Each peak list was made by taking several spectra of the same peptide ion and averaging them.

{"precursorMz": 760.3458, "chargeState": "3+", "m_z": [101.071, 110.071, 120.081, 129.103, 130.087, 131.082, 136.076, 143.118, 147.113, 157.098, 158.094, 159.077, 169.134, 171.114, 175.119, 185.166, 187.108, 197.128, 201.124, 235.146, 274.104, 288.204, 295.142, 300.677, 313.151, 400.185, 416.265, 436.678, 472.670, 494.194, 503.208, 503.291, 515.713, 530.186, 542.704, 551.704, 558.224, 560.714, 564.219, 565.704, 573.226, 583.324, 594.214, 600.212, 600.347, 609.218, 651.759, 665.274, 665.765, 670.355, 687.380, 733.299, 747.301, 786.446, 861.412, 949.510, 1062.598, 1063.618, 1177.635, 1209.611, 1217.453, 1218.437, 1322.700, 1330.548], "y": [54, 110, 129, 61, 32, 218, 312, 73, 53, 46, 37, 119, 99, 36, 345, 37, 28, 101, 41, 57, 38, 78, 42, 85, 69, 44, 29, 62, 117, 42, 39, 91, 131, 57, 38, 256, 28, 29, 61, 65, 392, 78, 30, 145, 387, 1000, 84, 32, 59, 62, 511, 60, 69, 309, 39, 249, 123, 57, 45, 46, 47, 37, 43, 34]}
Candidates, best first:
1. SADSSYLAGPDDIYVSPSQIR with a potassium ion in place of a proton (+37.956 Da) (unlocalised) [0.99]
Organism: Escherichia coli
Peak assignments: imm Q = 101.07 | a2 = 131.08 | imm Y = 136.08 | y1-NH3 = 158.09 | b2 = 159.08 | y1 = 175.12 | internal VS = 187.11 | b3 = 274.10 | y2 = 288.20 | internal PSQ-H2O = 295.14 | y5²⁺ = 300.68 | internal PSQ = 313.15 | internal SPSQ = 400.19 | y3 = 416.27 | y4 = 503.29 | y5-NH3 = 583.32 | y5 = 600.35 | y6-NH3 = 670.36 | y6 = 687.38 | y7 = 786.45 | y8 = 949.51 | y9 = 1062.60 | y9 iso1 = 1063.62 | y10 = 1177.64 | b12 = 1217.45 | b12 iso1 = 1218.44

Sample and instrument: The sample under study is from Escherichia coli. Frag. method: HCD.